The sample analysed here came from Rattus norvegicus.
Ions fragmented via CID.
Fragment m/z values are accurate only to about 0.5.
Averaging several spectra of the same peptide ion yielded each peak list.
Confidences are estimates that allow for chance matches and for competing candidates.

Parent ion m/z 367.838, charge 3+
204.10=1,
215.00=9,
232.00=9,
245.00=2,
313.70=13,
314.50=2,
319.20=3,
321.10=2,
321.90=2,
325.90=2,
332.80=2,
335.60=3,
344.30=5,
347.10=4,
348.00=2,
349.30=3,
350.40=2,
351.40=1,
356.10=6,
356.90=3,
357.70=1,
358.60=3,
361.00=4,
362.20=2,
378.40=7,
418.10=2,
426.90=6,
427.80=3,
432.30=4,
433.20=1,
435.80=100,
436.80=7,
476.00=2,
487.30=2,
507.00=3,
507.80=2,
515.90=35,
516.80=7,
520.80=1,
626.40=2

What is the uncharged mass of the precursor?
M = (m/z − 1.00728) × 3 = 1100.492 Da.

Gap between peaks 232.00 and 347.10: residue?
A gap of 115.10 fits aspartate (D), residue mass 115.03.

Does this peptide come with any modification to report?
Yes. Modification entry: carbamidomethylation on C2.

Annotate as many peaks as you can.
mz,ion
432.30,y4
626.40,y6 +GH
313.70,y6++
378.40,y7++ +E
435.80,y8++ +D
515.90,y9++ +C(+57.02)
232.00,b2 +AC(+57.02)
347.10,b3 +D
335.60,b6++ +EGH
215.00,b2-NH3
433.20,y4 13C

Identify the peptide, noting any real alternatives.
AC(+57.02)DEGHITAK - near certain

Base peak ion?
mz=435.80; ion=y8++; description=the last 8 residues (DEGHITAK), charge 2+

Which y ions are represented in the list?
y4, y6, y7, y8 and y9.